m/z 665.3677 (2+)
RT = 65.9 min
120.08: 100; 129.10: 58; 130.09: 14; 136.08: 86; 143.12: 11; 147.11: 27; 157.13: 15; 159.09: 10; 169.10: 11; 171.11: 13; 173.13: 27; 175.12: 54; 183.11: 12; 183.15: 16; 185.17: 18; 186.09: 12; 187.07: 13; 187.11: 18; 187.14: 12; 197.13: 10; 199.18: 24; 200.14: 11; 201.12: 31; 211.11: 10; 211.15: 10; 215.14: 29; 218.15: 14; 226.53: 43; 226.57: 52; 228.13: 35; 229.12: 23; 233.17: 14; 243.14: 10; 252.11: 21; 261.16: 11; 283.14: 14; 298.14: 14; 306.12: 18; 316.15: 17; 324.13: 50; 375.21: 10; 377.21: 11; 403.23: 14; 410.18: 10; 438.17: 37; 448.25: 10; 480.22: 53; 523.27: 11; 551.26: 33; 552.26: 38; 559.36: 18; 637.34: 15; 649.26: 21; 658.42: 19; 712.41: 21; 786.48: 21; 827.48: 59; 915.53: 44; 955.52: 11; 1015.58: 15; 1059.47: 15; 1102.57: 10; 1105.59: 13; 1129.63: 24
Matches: {"VTDVEQVSAILR": "very likely, 90%"}
Monoisotopic mass: 1328.7300 Da
Intensity explained: 18%
Backbone bonds with an ion: 7 of 11
Precursor neutral mass: 1328.721 Da
Order not shown by the fragments: V1-T2, S8-L11
Fragment assignments: [(175.12, "y1"), (915.53, "y8"), (201.12, "b2"), (173.13, "a2"), (1129.63, "y10"), (786.48, "y7"), (658.42, "y6"), (559.36, "y5"), (316.15, "b3"), (298.14, "b3-H2O"), (183.11, "b2-H2O")]

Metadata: The sample: material: tomb wall material. The digestion used trypsin. Recorded on Orbitrap Exploris 480.